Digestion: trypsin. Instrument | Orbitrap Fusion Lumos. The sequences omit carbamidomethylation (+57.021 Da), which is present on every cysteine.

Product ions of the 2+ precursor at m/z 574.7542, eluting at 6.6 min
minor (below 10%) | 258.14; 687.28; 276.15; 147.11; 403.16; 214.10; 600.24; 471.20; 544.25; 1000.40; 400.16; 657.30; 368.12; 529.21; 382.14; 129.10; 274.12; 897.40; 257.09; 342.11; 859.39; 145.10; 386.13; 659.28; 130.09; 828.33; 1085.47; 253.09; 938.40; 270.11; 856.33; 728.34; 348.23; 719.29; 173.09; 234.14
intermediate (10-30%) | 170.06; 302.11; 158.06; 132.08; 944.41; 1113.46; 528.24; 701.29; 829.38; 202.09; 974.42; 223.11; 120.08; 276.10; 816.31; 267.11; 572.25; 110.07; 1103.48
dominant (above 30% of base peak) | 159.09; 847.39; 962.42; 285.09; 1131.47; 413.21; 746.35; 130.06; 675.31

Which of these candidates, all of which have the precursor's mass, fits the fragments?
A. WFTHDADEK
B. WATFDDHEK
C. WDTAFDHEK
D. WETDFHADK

Answer: C
Totals of matched b and y ions: 4 for A, 5 for B, 10 for C and 3 for D.

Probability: 99%
What each peak is:
mz,ion
147.11,y1
276.15,y2
413.21,y3
528.24,y4
675.31,y5
746.35,y6
847.39,y7
962.42,y8
302.11,b2
403.16,b3
129.10,y1-18
130.09,y1-17
258.14,y2-18
657.30,y5-18
728.34,y6-18
829.38,y7-18
944.41,y8-18
274.12,a2
145.10,int(TA-28)
173.09,int(TA)
253.09,int(DH)
267.11,int(HE)
382.14,int(DHE)
400.16,int(FDH)
471.20,int(AFDH)
110.07,imm(H)
120.08,imm(F)
159.09,imm(W)